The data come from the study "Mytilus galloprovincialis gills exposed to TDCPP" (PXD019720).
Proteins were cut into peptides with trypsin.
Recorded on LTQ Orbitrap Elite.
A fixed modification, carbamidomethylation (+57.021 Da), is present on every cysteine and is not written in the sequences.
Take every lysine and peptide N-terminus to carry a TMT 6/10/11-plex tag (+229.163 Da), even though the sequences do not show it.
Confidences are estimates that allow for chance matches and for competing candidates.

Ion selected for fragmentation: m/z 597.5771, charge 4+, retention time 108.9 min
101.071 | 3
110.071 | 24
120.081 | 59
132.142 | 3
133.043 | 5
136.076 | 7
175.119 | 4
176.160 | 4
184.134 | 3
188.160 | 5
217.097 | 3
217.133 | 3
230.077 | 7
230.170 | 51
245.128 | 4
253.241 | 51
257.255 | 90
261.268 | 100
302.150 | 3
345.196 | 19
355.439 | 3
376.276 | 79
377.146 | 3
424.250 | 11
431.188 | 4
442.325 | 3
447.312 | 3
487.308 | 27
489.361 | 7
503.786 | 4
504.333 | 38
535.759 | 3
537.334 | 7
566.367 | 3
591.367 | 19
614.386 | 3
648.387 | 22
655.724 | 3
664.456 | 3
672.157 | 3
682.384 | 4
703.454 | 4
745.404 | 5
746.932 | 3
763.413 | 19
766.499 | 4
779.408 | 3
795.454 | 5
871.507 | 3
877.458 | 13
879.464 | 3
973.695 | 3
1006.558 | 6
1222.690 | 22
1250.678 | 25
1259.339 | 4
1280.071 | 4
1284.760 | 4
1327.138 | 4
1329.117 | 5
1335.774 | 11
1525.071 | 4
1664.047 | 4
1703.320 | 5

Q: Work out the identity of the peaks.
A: 376.276 y1, 504.333 y2, 591.367 y3, 648.387 y4, 763.413 y5, 877.458 y6, 345.196 b1, 614.386 b3, 1006.558 b7, 503.786 b7^2, 1250.678 b9, 682.384 b10^2, 487.308 y2-NH3, 745.404 y5-H2O, 779.408 y12-H2O^2, 795.454 b5-NH3, 1222.690 a9, 217.133 PF-CO internal, 230.077 ND internal, 245.128 PF internal, 302.150 GPF internal, 377.146 FND internal, 101.071 Imm-Q, 110.071 Imm-H, 120.081 Imm-F, 230.170 whole tag

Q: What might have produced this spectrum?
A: DLRPTHGPFIFNDGSQK (99%)

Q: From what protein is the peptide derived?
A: ESCRT-I complex subunit TSG101 (MGAL_10B039327, A0A8B6C846), residues 78 to 94; the same sequence is also encoded elsewhere (other genes: 1).

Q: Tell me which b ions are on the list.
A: b1, b3, b7, b9 and b10.

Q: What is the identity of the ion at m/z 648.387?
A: For m/z 648.387, the assignment is y4: the last 4 residues (GSQK), charge 1+.

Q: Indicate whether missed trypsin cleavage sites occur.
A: None present.